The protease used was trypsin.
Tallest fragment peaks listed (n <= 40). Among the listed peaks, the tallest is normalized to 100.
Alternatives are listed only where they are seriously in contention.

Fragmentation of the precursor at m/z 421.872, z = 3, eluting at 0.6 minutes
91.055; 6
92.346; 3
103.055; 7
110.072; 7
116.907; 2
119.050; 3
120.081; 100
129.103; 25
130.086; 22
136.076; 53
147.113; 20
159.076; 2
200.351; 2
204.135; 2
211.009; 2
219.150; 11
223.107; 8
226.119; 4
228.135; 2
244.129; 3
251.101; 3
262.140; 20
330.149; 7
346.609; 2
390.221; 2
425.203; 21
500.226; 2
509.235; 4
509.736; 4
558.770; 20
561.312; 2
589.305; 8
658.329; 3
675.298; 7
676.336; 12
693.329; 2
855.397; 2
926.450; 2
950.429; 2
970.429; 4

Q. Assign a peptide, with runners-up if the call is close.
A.
1. FVRGESYYDK	confident

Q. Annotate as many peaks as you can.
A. 120.081 (immonium F), 129.103 (y_1-H2O), 130.086 (y_1-NH3), 136.076 (immonium Y), 147.113 (y_1), 219.150 (a_2), 223.107 (internal-SY-CO), 244.129 (y_2-H2O), 251.101 (internal-SY), 262.140 (y_2), 425.203 (y_3), 500.226 (y_8-H2O 2+), 509.235 (y_8 2+), 509.736 (y_8 2+ M+1), 558.770 (y_9 2+), 561.312 (a_5), 589.305 (b_5), 658.329 (b_6-H2O), 675.298 (y_5), 676.336 (b_6)

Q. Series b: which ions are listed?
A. b5 and b6.

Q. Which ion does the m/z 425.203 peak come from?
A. m/z 425.203 is labelled y_3, which refers to the last 3 residues (YDK), charge 1+.

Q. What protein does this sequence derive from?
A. Signal recognition particle receptor FtsY (ftsY, Q9ZL80, Helicobacter pylori), residues 67 to 76.

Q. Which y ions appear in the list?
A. y1, y2, y3, y5, y8 and y9.